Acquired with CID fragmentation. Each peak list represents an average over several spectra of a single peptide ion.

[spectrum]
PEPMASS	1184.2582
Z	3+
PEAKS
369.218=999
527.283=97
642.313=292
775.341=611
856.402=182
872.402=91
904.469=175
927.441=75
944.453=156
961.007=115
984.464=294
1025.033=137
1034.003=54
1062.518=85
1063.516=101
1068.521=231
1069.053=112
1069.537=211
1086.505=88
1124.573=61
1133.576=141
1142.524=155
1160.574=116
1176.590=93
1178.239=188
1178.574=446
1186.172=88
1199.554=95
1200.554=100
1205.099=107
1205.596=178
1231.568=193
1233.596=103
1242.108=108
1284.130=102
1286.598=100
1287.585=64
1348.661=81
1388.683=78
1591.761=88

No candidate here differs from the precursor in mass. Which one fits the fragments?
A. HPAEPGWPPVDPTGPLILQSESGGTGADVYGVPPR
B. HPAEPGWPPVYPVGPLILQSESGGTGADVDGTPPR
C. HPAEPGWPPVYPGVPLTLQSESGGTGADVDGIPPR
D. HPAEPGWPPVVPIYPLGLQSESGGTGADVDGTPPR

B, sequence HPAEPGWPPVYPVGPLILQSESGGTGADVDGTPPR.

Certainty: secure, 99%
What each peak is: y3 at 369.22 | y5 at 527.28 | y6 at 642.31 | b7 at 775.34 | y8 at 856.40 | b8 at 872.40 | b17++ at 904.47 | y9 at 927.44 | b18++ at 961.01 | y10 at 984.46 | b19++ at 1025.03 | y21++ at 1034.00 | y22++ at 1062.52 | b10 at 1068.52 | b10 isotope at 1069.54 | b21-NH3++ at 1124.57 | y12 at 1142.52 | y24++ at 1160.57 | b22++ at 1176.59 | precursor-H2O+++ at 1178.24 | precursor-NH3+++ at 1178.57 | y13 at 1199.55 | y13 isotope at 1200.55 | b23++ at 1205.10 | b23++ isotope at 1205.60 | b11 at 1231.57 | b24++ at 1233.60 | y25++ at 1242.11 | b25++ at 1284.13 | y14 at 1286.60 | y14 isotope at 1287.59 | y28++ at 1388.68 | b32++ at 1591.76